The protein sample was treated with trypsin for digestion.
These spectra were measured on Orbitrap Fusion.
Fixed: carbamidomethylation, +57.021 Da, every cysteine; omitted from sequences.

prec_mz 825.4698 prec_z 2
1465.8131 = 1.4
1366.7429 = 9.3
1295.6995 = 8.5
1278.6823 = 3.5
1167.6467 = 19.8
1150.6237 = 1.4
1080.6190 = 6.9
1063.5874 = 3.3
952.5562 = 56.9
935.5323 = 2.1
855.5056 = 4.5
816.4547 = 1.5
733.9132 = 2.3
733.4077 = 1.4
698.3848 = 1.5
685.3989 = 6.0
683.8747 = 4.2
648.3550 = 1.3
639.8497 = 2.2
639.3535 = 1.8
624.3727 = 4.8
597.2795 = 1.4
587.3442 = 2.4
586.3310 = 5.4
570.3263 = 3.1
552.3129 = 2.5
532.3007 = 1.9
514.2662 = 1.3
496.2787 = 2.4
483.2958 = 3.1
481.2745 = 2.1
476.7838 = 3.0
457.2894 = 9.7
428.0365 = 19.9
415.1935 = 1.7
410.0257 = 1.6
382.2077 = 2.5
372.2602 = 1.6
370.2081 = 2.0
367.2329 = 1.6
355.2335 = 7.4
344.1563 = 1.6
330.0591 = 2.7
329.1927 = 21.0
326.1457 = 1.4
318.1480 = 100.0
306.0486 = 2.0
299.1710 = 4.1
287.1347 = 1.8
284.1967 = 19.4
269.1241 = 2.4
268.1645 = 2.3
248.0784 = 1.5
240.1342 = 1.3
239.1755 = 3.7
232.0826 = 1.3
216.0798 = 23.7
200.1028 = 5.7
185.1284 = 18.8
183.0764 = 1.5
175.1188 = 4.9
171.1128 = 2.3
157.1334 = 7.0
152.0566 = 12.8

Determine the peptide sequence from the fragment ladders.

With m/z 825.4698 and charge 2+, the precursor has a neutral mass of 1648.925 Da.

y ladder (C-terminus first), start = water + proton (19.018):
y1 175.1188: +156.1010 = R
y3 329.1927: +154.0739 = perhaps G + P (order unknown)
y4 457.2894: +128.0967 = K
y5 586.3310: +129.0416 = E
y6 685.3989: +99.0679 = V
y8 855.5056: +170.1067 = perhaps A + V, or G + L/I (order unknown)
y9 952.5562: +97.0506 = P
y10 1080.6190: +128.0628 = Q
y11 1167.6467: +87.0277 = S
y12 1295.6995: +128.0528 = Q
y13 1366.7429: +71.0434 = A
y14 1465.8131: +99.0702 = V
Final y -> MH+: 184.12 = perhaps A + L/I (order unknown)

From a start of one proton (1.007), the b ions read from the N-terminal end:
b2 185.1284: +184.1211 = perhaps A + L/I (order unknown)
b3 284.1967: +99.0683 = V
b4 355.2335: +71.0368 = A
b5 483.2958: +128.0623 = Q
b6 570.3263: +87.0305 = S
b7 698.3848: +128.0585 = Q

So far the sequence reads [184.1211 Da]VAQSQP[170.1067 Da]VEK[154.0739 Da]R, with masses in place of the unread parts.

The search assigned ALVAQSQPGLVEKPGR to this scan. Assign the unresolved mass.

The gap of 184.1211 is AL, calculated 184.121.
The gap of 170.1067 is GL, calculated 170.106.
The gap of 154.0739 is PG, calculated 154.074.
Total: 1648.926 Da calculated, 1648.925 Da from the precursor.

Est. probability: 99%
Explained peaks: 175.12 [y1] | 329.19 [y3] | 457.29 [y4] | 586.33 [y5] | 685.40 [y6] | 855.51 [y8] | 952.56 [y9] | 476.78 [y9^2+] | 1080.62 [y10] | 1167.65 [y11] | 1295.70 [y12] | 648.36 [y12^2+] | 1366.74 [y13] | 683.87 [y13^2+] | 1465.81 [y14] | 733.41 [y14^2+] | 185.13 [b2] | 284.20 [b3] | 355.23 [b4] | 483.30 [b5] | 570.33 [b6] | 698.38 [b7] | 935.53 [y9-NH3] | 1063.59 [y10-NH3] | 532.30 [y10-NH3^2+] | 1150.62 [y11-NH3] | 1278.68 [y12-NH3] | 639.35 [y12-H2O^2+] | 639.85 [y12-NH3^2+] | 552.31 [b6-H2O] | 157.13 [a2] | 171.11 [VA internal] | 200.10 [AQ internal] | 268.16 [PGL internal] | 269.12 [AQS-H2O internal] | 287.13 [AQS internal] | 299.17 [VAQ internal] | 326.15 [QSQ-H2O internal] | 344.16 [QSQ internal] | 367.23 [PGLV internal] | 415.19 [AQSQ internal] | 496.28 [PGLVE internal] | 624.37 [PGLVEK internal] | 733.91 [y14^2+ 13C]